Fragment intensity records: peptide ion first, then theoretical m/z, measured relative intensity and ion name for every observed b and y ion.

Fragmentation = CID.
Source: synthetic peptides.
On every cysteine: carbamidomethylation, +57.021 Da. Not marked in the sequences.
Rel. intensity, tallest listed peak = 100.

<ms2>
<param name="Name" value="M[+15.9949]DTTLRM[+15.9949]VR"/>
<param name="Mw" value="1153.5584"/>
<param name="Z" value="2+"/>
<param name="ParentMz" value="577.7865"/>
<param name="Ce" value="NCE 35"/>
<x>1007.5302 980.4540 892.5033 881.3856 791.4556 734.3502 690.4080 465.1650 446.7553 441.1964 421.2228 396.2314 367.6787 364.1173 345.7076 289.1656 274.1874 263.0696 175.1190</x>
<intensity>1 5 1 1 1 2 1 1 100 1 2 1 1 1 1 1 1 2 2</intensity>
<ann>"y8" "b8" "y7" "b7" "y6" "b6" "y5" "b4" "y7^2+" "b7^2+" "y3" "y6^2+" "b6^2+" "b3" "y5^2+" "y4^2+" "y2" "b2" "y1"</ann>
</ms2>

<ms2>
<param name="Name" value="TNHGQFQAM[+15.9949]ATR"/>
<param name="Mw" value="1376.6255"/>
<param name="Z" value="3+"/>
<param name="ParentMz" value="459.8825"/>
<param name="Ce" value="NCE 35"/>
<x>884.4009 840.4033 813.3638 693.3348 685.3052 638.7962 602.2642 581.7747 565.2762 551.7404 538.2368 516.2218 494.2391 484.7346 442.7041 420.7053 410.1783 407.1855 353.1568 347.2037 347.1711 343.1562 283.1418 276.1666 269.6221 247.6232 216.0979 177.0820 175.1190</x>
<intensity>3 1 10 10 10 1 3 4 100 8 21 14 52 3 34 31 1 32 2 42 42 8 21 15 1 8 4 1 3</intensity>
<ann>"b8" "y7" "b7" "y6" "b6" "y11^2+" "b11^2+" "y10^2+" "y5" "b10^2+" "b5" "b9^2+" "y4" "y8^2+" "b8^2+" "y7^2+" "b4" "b7^2+" "b3" "y3" "y6^2+" "b6^2+" "y5^2+" "y2" "b5^2+" "y4^2+" "b2" "b3^2+" "y1"</ann>
</ms2>

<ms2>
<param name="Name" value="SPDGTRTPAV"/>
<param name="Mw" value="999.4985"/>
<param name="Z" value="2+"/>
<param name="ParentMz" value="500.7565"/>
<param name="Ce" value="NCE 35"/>
<x>913.4738 883.4268 816.4210 812.3897 715.3369 701.3940 644.3726 614.2892 543.3250 458.1881 457.2405 442.2170 408.7141 406.6985 387.2238 358.1721 357.1405 351.2007 307.6483 300.1190 286.1761 272.1661 189.1234 185.0921</x>
<intensity>1 19 53 1 51 53 19 17 21 27 73 100 8 12 15 3 7 1 1 25 31 1 2 17</intensity>
<ann>"y9" "b9" "y8" "b8" "b7" "y7" "y6" "b6" "y5" "b5" "y9^2+" "b9^2+" "y8^2+" "b8^2+" "y4" "b7^2+" "b4" "y7^2+" "b6^2+" "b3" "y3" "y5^2+" "y2" "b2"</ann>
</ms2>

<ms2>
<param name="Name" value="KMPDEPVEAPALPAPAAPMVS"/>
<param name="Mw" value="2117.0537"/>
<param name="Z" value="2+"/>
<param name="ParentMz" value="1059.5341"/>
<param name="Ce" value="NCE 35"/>
<x>1858.9255 1685.8567 1646.8458 1614.8196 1543.7825 1517.8032 1446.7297 1420.7505 1375.6926 1321.6820 1278.6399 1192.6394 1165.5558 1121.6023 1094.5187 1024.5496 1007.0128 997.4659 957.4786 953.5125 926.4288 891.9584 843.4320 840.4284 807.9135 797.3862 772.3949 743.3756 723.8685 698.3178 688.3500 672.3385 601.2650 583.2816 575.2858 504.2487 472.2224 433.2115 357.1955 336.1588</x>
<intensity>3 45 2 11 1 5 45 1 2 3 100 15 11 43 2 3 77 58 16 13 19 5 23 91 3 7 1 4 1 1 1 36 3 1 1 7 2 25 1 1</intensity>
<ann>"y19" "b17" "y17" "b16" "b15" "y16" "b14" "y15" "b13" "y14" "b12" "y13" "b11" "y12" "b10" "y11" "b20^2+" "b9" "b19^2+" "y10" "b8" "b18^2+" "b17^2+" "y9" "b16^2+" "b7" "b15^2+" "y8" "b14^2+" "b6" "b13^2+" "y7" "b5" "b11^2+" "y6" "y5" "b4" "y4" "b3" "y3"</ann>
</ms2>

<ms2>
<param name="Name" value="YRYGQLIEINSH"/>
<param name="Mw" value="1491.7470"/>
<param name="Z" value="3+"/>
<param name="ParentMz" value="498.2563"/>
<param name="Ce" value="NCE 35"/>
<x>1023.5258 894.4832 825.4465 781.3992 712.3624 669.3461 668.3151 625.8300 599.2784 587.2986 568.8086 540.2565 512.2665 483.2350 477.2562 470.2358 447.7452 413.2269 391.2032 357.1517 356.6848 334.6612 320.1717 300.1428 243.1088 242.1212 235.6215 179.0795 156.0768</x>
<intensity>1 7 2 27 19 3 8 2 100 2 13 1 23 3 2 35 77 7 31 34 34 3 2 4 4 1 1 1 2</intensity>
<ann>"b8" "b7" "y7" "b6" "y6" "b11^2+" "b5" "b10^2+" "y5" "y10^2+" "b9^2+" "b4" "b8^2+" "b3" "y8^2+" "y4" "b7^2+" "y7^2+" "b6^2+" "y3" "y6^2+" "b5^2+" "b2" "y5^2+" "y2" "b3^2+" "y4^2+" "y3^2+" "y1"</ann>
</ms2>

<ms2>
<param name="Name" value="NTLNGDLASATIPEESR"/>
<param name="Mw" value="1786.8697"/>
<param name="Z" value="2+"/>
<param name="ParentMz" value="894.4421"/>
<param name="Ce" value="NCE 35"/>
<x>1613.7654 1572.7864 1526.7333 1459.7023 1397.6907 1345.6594 1288.6379 1268.6481 1173.6110 1171.5953 1060.5270 1058.5112 989.4898 957.4636 902.4578 886.4265 837.4207 831.4207 799.3945 786.8969 730.3730 730.3548 728.3574 673.3333 617.2889 615.2733 587.3091 520.2361 500.2463 495.2485 443.2249 391.1936 329.1819 262.1510</x>
<intensity>1 1 1 3 1 3 1 1 4 20 11 4 17 4 7 1 1 12 4 2 10 10 2 1 100 1 1 1 1 1 1 1 1 1</intensity>
<ann>"b16" "y15" "b15" "y14" "b14" "y13" "y12" "b13" "y11" "b12" "y10" "b11" "y9" "b10" "y8" "b9" "y16^2+" "y7" "b8" "y15^2+" "y6" "y14^2+" "b7" "y13^2+" "y5" "b6" "y11^2+" "y4" "b5" "y9^2+" "b4" "y3" "b3" "y2"</ann>
</ms2>

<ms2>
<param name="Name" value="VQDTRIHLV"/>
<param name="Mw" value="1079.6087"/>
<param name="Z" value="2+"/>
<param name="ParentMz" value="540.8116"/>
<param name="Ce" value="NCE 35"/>
<x>981.5476 963.5370 853.4890 850.4530 738.4621 713.3940 637.4144 600.3100 491.2774 482.2722 481.3133 444.2089 427.2481 425.7301 369.7347 368.2292 357.2007 343.1612 319.2108 241.1603 231.1703 228.1343</x>
<intensity>1 1 22 18 9 11 2 4 36 100 4 1 2 53 3 5 2 4 1 1 6 6</intensity>
<ann>"y8" "b8" "y7" "b7" "y6" "b6" "y5" "b5" "y8^2+" "b8^2+" "y4" "b4" "y7^2+" "b7^2+" "y6^2+" "y3" "b6^2+" "b3" "y5^2+" "y4^2+" "y2" "b2"</ann>
</ms2>

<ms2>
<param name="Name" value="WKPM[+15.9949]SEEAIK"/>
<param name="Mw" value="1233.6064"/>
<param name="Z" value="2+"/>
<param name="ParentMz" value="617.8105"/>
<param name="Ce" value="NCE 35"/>
<x>1088.5081 1048.5343 975.4241 920.4393 904.3869 823.3866 775.3444 676.3512 646.3018 589.3192 559.2697 544.7577 524.7708 488.2157 460.7233 452.6971 412.2343 412.1969 331.2340 315.1815 295.1632 260.1969</x>
<intensity>4 1 2 100 1 1 1 1 1 1 1 1 4 1 8 1 1 1 1 13 1 1</intensity>
<ann>"b9" "y9" "b8" "y8" "b7" "y7" "b6" "y6" "b5" "y5" "b4" "b9^2+" "y9^2+" "b8^2+" "y8^2+" "b7^2+" "b3" "y7^2+" "y3" "b2" "y5^2+" "y2"</ann>
</ms2>

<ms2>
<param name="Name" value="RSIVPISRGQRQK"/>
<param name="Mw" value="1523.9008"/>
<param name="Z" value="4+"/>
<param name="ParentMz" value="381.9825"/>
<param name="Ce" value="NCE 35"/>
<x>772.4537 753.4617 666.4297 641.3911 616.3525 584.8491 559.3311 553.3456 535.3149 486.7885 483.7958 460.2724 456.2929 455.2851 431.2725 430.2465 417.5862 390.2352 386.7305 377.2345 357.2245 357.2123 324.8614 303.8591 287.1667 277.1765 275.1714 258.1561 244.1404 228.6501 187.1152 179.1159 147.1128</x>
<intensity>1 1 1 1 1 1 1 1 100 5 1 1 17 1 2 5 1 1 1 1 94 94 1 1 1 1 1 1 1 2 1 1 1</intensity>
<ann>"y6" "b7" "b6" "y11^2+" "y5" "y10^2+" "y4" "b5" "y9^2+" "y8^2+" "b9^2+" "b12^3+" "b4" "b8^2+" "y3" "y7^2+" "b11^3+" "y10^3+" "y6^2+" "b7^2+" "b3" "y9^3+" "y8^3+" "b8^3+" "y7^3+" "b5^2+" "y2" "y6^3+" "b2" "b4^2+" "y4^3+" "b3^2+" "y1"</ann>
</ms2>

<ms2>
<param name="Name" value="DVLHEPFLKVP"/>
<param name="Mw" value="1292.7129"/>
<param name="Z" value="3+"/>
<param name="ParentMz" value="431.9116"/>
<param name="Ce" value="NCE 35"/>
<x>1079.6248 1079.5884 966.5407 951.4935 838.4094 829.4818 700.4392 691.3409 603.3865 594.2882 589.8502 589.8320 540.3160 540.2979 483.7740 476.2504 465.2456 456.3181 419.7083 415.2445 350.7232 346.1741 343.2340 328.1867 302.1969 297.6477 233.1264 228.6627 215.1390 215.1026</x>
<intensity>1 1 1 1 1 1 1 1 2 3 13 13 100 100 5 2 1 12 12 5 4 2 3 1 1 1 1 1 19 19</intensity>
<ann>"y9" "b9" "y8" "b8" "b7" "y7" "y6" "b6" "y5" "b5" "y10^2+" "b10^2+" "y9^2+" "b9^2+" "y8^2+" "b8^2+" "b4" "y4" "b7^2+" "y7^2+" "y6^2+" "b6^2+" "y3" "b3" "y5^2+" "b5^2+" "b4^2+" "y4^2+" "y2" "b2"</ann>
</ms2>

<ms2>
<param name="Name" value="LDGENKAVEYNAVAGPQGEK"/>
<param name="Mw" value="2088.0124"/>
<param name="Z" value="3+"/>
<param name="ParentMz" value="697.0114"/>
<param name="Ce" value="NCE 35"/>
<x>1531.7388 1474.7173 1403.6802 1361.6696 1304.6117 1262.6012 1233.5746 1133.5586 1119.5317 988.4714 971.9607 970.4952 956.4683 930.9579 907.4394 878.9286 856.4523 837.9259 827.4258 785.4152 780.9045 766.3730 737.8622 728.3574 716.8570 702.3437 686.3468 681.3384 657.3203 652.8095 617.2910 615.3097 567.2829 560.2695 558.2882 529.2253 485.7513 478.7378 461.2354 428.7298 415.1823 414.2165 393.2112 343.6770 333.1768 329.1638 308.1585 286.1397 276.1554 231.1214 229.1183</x>
<intensity>1 1 1 1 3 1 1 1 2 1 7 4 6 8 2 8 11 2 7 35 1 15 75 8 2 5 75 4 5 75 16 100 6 7 16 2 1 2 1 2 1 1 3 1 4 1 1 1 1 1 1</intensity>
<ann>"b15" "b14" "b13" "y13" "b12" "y12" "b11" "y11" "b10" "y19^2+" "b19^2+" "y10" "b9" "y18^2+" "b18^2+" "b17^2+" "y9" "y16^2+" "b8" "y8" "y15^2+" "b15^2+" "b14^2+" "b7" "y14^2+" "b13^2+" "y7" "y13^2+" "b6" "b12^2+" "b11^2+" "y6" "y11^2+" "b10^2+" "y5" "b5" "y10^2+" "b9^2+" "y4" "y9^2+" "b4" "b8^2+" "y8^2+" "y7^2+" "y3" "b6^2+" "y6^2+" "b3" "y2" "y4^2+" "b2"</ann>
</ms2>

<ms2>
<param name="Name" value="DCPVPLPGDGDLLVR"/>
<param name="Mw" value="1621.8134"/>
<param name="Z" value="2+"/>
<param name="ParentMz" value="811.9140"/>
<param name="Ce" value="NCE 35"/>
<x>1448.7090 1349.6406 1347.7631 1250.7103 1236.5565 1151.6418 1123.4724 1054.5891 1008.4455 951.4241 941.5051 844.4523 836.3971 787.4308 779.3756 754.4005 682.3229 674.3852 672.4039 625.8588 615.3824 576.3246 569.2388 527.7982 500.3555 472.1860 471.2562 422.7298 387.2714 373.1176 276.0649 274.1874</x>
<intensity>1 1 5 1 1 100 1 1 1 1 33 1 1 1 1 2 16 35 2 1 1 11 1 1 1 29 2 1 1 3 6 1</intensity>
<ann>"b14" "b13" "y13" "y12" "b12" "y11" "b11" "y10" "b10" "b9" "y9" "y8" "b8" "y7" "b7" "y14^2+" "b6" "y13^2+" "y6" "y12^2+" "y5" "y11^2+" "b5" "y10^2+" "y4" "b4" "y9^2+" "y8^2+" "y3" "b3" "b2" "y2"</ann>
</ms2>

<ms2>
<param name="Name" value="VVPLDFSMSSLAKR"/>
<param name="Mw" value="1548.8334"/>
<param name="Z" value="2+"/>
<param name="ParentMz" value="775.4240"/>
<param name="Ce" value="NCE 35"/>
<x>1450.7722 1375.7290 1351.7039 1254.6511 1247.6340 1176.5969 1141.5670 1063.5128 1026.5400 976.4808 889.4488 879.4717 792.4396 758.4083 725.8898 688.3682 676.3556 671.3763 661.3992 627.8292 574.3671 571.2872 524.3079 513.7737 487.3351 440.2395 409.2809 374.2510 303.2139 296.1969</x>
<intensity>1 1 4 1 1 1 3 1 4 1 1 3 1 2 2 1 100 1 2 1 1 2 1 1 1 1 1 1 1 1</intensity>
<ann>"y13" "b13" "y12" "y11" "b12" "b11" "y10" "b10" "y9" "b9" "b8" "y8" "y7" "b7" "y13^2+" "b13^2+" "y12^2+" "b6" "y6" "y11^2+" "y5" "y10^2+" "b5" "y9^2+" "y4" "y8^2+" "b4" "y3" "y2" "b3"</ann>
</ms2>

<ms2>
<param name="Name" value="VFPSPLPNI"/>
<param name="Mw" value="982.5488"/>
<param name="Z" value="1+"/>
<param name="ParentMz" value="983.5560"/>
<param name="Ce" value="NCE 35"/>
<x>884.4876 852.4614 738.4185 737.4192 641.3657 640.3665 553.3344 528.2817 456.2816 431.2289 344.1969 343.1976</x>
<intensity>5 5 4 100 27 3 32 1 1 1 1 20</intensity>
<ann>"y8" "b8" "b7" "y7" "b6" "y6" "y5" "b5" "y4" "b4" "b3" "y3"</ann>
</ms2>